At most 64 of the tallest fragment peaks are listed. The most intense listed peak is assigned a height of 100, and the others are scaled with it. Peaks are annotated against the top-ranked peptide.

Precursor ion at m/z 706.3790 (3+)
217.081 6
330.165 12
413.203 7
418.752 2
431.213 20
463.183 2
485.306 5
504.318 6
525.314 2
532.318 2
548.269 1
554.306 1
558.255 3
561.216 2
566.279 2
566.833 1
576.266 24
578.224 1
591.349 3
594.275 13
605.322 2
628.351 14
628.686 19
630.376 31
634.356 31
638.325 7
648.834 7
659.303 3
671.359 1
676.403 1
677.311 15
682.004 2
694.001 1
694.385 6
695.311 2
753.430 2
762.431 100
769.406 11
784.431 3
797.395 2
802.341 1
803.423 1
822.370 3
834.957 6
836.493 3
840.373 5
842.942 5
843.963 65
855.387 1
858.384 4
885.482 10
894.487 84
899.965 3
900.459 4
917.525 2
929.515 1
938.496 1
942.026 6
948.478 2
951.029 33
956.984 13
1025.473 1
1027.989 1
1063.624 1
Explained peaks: y15++ 762.43, y17++ 894.49, y16++ 843.96, y18++ 951.03, y13++ 630.38, y18+++ 634.36, b5-H2O+ 576.27, b4+ 431.21, b6-H2O+ 677.31, b5+ 594.28, b3+ 330.17, y17-H2O++ 885.48, b4-H2O+ 413.20, y16-H2O++ 834.96, b2+ 217.08, y18-H2O++ 942.03, y5+ 485.31, b7-H2O+ 840.37, b7+ 858.38, y8+ 836.49, y8++ 418.75, y11++ 532.32, y15-H2O++ 753.43, a5+ 566.28, y11+ 1063.62
Match: SEITYTYPVGAVHTIPAVAK, 90%
Calculated mass: 2116.1205 Da
Bond coverage: 8 of 19
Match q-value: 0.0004
Observed mass: 2116.115 Da
Residues whose order the peaks leave open: S1-E2, T6-Y7, P8-V9, G10-V12, H13-I15, P16-K20

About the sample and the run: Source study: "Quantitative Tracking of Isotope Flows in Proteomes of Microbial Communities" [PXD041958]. Experimental condition: organism: acid mine drainage microbial community; material: biofilm; time: time point 0; setting: laboratory bioreactor, 40 °C, aerobic. Proteolysis: trypsin. Acquisition: CID on LTQ Orbitrap Velos.